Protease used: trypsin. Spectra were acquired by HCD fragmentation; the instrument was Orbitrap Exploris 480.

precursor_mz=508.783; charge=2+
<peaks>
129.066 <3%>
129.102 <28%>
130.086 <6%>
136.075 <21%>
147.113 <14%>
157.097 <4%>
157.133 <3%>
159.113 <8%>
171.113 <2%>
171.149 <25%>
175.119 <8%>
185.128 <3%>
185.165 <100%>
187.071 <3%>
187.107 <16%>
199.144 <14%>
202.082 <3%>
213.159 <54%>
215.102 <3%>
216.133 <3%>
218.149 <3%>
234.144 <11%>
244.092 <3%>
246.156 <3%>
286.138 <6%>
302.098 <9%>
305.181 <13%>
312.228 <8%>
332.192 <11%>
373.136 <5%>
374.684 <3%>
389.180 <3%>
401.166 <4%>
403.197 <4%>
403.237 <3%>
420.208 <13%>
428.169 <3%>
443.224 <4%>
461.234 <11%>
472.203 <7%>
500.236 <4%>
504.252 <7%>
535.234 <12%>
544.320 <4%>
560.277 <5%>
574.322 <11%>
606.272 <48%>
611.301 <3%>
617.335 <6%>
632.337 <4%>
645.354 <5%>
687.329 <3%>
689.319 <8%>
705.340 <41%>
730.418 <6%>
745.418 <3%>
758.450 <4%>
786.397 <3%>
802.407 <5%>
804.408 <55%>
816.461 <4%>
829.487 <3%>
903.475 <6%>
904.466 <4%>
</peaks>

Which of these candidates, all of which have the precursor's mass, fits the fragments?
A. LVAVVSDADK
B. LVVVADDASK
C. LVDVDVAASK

Choice B, LVVVADDASK.

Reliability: 0.99
Peak labels: 129.102 -> y1-H2O; 130.086 -> y1-NH3; 147.113 -> y1; 171.113 -> internal VA; 171.149 -> internal VV-CO; 185.165 -> a2; 187.071 -> internal AD; 199.144 -> internal VV; 213.159 -> b2; 216.133 -> y2-H2O; 234.144 -> y2; 286.138 -> internal VAD; 302.098 -> internal ADD; 305.181 -> y3; 312.228 -> b3; 373.136 -> internal ADDA; 401.166 -> internal VADD; 420.208 -> y4; 535.234 -> y5; 606.272 -> y6; 687.329 -> y7-H2O; 705.340 -> y7; 786.397 -> y8-H2O; 804.408 -> y8; 903.475 -> y9
Probable co-eluting peptide: LKETYNEALEGGAK (3+), giving 218.149 -> y2; 332.192 -> y4; 461.234 -> y5; 574.322 -> y6; 645.354 -> y7